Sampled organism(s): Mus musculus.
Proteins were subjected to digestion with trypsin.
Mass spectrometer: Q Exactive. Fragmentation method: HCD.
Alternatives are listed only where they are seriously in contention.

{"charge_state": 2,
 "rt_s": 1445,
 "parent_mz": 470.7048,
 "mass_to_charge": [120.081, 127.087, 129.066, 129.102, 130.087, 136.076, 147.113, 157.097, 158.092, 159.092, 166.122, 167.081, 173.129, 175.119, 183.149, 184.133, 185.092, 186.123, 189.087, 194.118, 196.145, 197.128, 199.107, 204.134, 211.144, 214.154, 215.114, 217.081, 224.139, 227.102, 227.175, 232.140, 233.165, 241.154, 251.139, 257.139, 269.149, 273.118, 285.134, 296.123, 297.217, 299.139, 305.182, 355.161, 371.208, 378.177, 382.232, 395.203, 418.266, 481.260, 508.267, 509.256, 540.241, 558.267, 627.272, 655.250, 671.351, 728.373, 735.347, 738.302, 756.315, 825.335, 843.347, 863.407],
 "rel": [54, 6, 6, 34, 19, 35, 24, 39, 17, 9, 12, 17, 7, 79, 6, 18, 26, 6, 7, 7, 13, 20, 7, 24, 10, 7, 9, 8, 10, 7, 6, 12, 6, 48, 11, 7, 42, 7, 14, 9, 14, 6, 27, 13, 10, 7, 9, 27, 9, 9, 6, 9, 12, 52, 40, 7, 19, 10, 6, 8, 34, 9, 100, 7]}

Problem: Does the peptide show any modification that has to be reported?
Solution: None.

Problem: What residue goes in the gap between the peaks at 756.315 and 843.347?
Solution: Gap: 87.032 | Match: serine (S) | Residue mass: 87.032

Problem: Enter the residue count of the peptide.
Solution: It contains 8 residues.

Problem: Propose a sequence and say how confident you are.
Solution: PSESSYDR [0.99]

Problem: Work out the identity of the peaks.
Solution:
| m/z | ion |
|---|---|
| 136.08 | imm. Y |
| 157.10 | a2 |
| 158.09 | y1-NH3 |
| 167.08 | b2-H2O |
| 175.12 | y1 |
| 185.09 | b2 |
| 273.12 | y2-NH3 |
| 296.12 | b3-H2O |
| 540.24 | y4 |
| 627.27 | y5 |
| 738.30 | y6-H2O |
| 756.32 | y6 |
| 825.34 | y7-H2O |
| 843.35 | y7 |

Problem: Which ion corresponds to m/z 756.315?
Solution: The peak at m/z 756.315 comes from y6, that is, the last 6 residues (ESSYDR), charge 1+.

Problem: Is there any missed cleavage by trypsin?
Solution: The peptide contains none.

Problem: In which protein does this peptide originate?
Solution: Lamina-associated polypeptide 2, isoforms alpha/zeta (Tmpo, Q61033), residues 277 to 284.